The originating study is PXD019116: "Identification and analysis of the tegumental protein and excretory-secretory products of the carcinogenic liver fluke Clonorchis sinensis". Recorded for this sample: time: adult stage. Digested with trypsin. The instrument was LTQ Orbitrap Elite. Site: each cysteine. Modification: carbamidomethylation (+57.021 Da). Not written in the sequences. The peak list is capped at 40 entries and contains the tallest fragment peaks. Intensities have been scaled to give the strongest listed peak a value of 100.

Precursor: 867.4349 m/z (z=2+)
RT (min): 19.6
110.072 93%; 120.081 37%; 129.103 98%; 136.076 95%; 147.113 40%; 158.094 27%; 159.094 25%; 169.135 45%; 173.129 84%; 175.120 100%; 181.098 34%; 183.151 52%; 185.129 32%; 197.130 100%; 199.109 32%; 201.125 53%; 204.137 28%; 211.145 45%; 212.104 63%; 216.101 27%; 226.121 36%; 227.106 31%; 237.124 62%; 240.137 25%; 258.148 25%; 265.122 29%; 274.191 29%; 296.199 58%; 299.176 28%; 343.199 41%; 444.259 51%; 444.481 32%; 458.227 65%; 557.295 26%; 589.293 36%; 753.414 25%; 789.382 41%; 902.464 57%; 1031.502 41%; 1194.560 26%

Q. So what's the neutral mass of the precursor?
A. Evaluating 2 × (m/z − 1.00728) gives 1732.855 Da.

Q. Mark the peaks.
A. 136.076: imm(Y) | 158.094: y(1)-NH3+ | 173.129: a(2)+ | 175.120: y(1)+ | 201.125: b(2)+ | 226.121: int. AGP | 274.191: y(2)+ | 589.293: y(5)+ | 789.382: y(7)+ | 902.464: y(8)+ | 1031.502: y(9)+ | 1194.560: y(10)+

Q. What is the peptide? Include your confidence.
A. SLAGPNYELAEGEEVR
Estimated confidence: confident
Also possible: none close

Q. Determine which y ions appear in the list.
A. y1, y2, y5, y7, y8, y9 and y10.

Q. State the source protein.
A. Desmoplakin SH3 domain-containing protein (CLF_110325, G7YKJ4, Clonorchis sinensis), residues 490 to 505; it is shared, with other genes numbering 1.